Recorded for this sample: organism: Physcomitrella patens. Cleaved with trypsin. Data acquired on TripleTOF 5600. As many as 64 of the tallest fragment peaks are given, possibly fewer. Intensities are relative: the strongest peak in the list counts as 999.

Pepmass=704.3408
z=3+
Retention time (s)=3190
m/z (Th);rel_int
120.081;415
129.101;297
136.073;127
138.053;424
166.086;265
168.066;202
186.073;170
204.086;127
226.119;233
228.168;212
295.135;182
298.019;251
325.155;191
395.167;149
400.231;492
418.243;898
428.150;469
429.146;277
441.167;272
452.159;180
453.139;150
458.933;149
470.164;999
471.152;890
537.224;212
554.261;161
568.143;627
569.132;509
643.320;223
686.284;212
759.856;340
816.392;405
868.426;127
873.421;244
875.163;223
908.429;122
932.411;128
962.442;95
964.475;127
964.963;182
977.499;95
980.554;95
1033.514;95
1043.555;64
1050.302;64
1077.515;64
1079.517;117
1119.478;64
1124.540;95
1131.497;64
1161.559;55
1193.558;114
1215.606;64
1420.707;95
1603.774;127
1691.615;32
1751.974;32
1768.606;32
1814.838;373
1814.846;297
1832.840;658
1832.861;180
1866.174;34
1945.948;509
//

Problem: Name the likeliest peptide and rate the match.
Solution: VKS[Phospho]PQASATKPDNNLNSLF (prob. 95%)

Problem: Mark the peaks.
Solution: 120.081: imm(F) | 166.086: y1 | 228.168: b2 | 395.167: b3 | 554.261: PDNNL internal | 759.856: b14++ | 816.392: b15++ | 873.421: b16++ | 908.429: b17-NH3++ | 932.411: b9-H2O | 964.475: b18-H2O++ | 964.963: b18-NH3++ | 980.554: b10-H3PO4 | 1033.514: y9 | 1420.707: y13 | 1814.846: b17-H2O | 1832.861: b17 | 1945.948: b18

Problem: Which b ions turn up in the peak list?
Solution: b2, b3, b14, b15, b16, b17 and b18.

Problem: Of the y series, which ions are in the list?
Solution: y1, y9 and y13.

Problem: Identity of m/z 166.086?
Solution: Peak m/z 166.086 -> y1: the last residue (F), charge 1+.